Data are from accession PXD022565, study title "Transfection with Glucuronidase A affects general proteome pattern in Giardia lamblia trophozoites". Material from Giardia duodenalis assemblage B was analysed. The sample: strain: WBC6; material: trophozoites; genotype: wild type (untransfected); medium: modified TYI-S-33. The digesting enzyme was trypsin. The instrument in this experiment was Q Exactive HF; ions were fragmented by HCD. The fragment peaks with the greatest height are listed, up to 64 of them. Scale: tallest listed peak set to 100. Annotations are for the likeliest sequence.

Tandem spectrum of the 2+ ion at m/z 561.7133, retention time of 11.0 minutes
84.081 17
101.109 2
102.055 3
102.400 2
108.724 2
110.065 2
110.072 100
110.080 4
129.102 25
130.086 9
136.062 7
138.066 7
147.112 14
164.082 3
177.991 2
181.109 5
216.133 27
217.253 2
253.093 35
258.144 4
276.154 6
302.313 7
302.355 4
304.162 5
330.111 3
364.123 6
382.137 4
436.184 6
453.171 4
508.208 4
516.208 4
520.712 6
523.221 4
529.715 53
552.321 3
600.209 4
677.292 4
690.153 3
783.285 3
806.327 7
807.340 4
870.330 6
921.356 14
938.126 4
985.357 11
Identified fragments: 147.112 [y1 +K]; 276.154 [y2 +E]; 436.184 [y3 +C[+57.0215]]; 523.221 [y4 +S]; 870.330 [y7 +EAM[+15.9949]]; 985.357 [y8 +D]; 253.093 [b2 +HD]; 382.137 [b3 +E]; 453.171 [b4 +A]; 600.209 [b5 +M[+15.9949]]; 129.102 [y1-H2O]; 130.086 [y1-NH3]; 258.144 [y2-H2O]; 677.292 [y6-CH4SO]; 806.327 [y7-CH4SO]; 921.356 [y8-CH4SO]; 364.123 [b3-H2O]; 529.715 [parent-CH4SO^2]; 84.081 [imm. K-NH3]; 102.055 [imm. E]; 110.072 [imm. H]
Top candidate: HDEAM[+15.9949]SC[+57.0215]EK (prob. 99%)
Theoretical neutral mass: 1121.4118 Da; Mass error: +0.3 ppm; Explained intensity: 75%; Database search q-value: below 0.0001; Neutral mass: 1121.412 Da